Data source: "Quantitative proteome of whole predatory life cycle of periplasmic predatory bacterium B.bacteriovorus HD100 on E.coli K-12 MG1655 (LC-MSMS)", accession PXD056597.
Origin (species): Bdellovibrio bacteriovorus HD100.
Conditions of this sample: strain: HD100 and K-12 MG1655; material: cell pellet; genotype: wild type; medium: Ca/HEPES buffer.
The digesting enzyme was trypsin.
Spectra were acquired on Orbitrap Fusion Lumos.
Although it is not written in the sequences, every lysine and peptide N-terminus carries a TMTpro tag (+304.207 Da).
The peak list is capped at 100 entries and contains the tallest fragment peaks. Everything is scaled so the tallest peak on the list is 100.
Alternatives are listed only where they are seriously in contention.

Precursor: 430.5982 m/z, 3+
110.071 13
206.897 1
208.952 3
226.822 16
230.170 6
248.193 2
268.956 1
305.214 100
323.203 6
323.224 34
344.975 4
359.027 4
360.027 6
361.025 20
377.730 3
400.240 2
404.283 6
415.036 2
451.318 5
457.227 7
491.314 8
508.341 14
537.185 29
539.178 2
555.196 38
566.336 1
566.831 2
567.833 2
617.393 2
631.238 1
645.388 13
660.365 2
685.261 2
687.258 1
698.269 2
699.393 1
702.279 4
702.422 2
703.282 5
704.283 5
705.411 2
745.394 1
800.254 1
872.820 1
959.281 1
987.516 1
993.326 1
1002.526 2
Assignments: immonium H (110.071), intact tag (305.214), y3 2+ (323.203), y5 2+ (400.240), b1 (404.283), y1 (451.318), b2 (491.314), y2 (508.341), a4 (617.393), b4 (645.388), y4 (702.422)
Peptide candidates: {"VSPGHGK": 0.99}
PTMs: only the fixed ones
Error: -1.6 ppm
Matched intensity: 44%
Backbone bonds with an ion: 6 of 6
From protein: Component of the Tol biopolymer transport system (Bd2053, Q6MLF8)
Position in protein: 104-110
Species: Bdellovibrio bacteriovorus
Neutral mass: 1288.773 Da
Residues the ladder does not order: none